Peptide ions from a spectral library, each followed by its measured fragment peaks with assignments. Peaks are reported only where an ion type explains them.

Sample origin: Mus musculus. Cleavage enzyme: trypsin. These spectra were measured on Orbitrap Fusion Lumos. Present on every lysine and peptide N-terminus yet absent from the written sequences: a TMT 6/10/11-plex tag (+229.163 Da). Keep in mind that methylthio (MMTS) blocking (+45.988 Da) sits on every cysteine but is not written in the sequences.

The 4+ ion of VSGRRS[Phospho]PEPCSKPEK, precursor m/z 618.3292
230.170 0.69 (intact tag), 376.275 0.30 (y1), 393.250 0.10 (b5++), 427.762 0.09 (b6-H3PO4++), 589.329 0.26 (b9-H3PO4++)
589.796 0.08 (b8++), 589.828 0.37 (b9-H3PO4++ isotope), 593.833 0.87 (precursor-H3PO4++++), 594.084 1.00 (precursor-H3PO4++++ isotope), 598.338 0.17 (y6++)
602.371 0.13 (y3), 613.824 0.11 (precursor-H2O++++), 614.072 0.13 (precursor-NH3++++), 614.323 0.19 (precursor-NH3++++ isotope), 646.858 0.27 (y7++)
759.905 0.25 (y9++), 794.418 0.09 (y10-H3PO4++)
Posterior probability: 0.95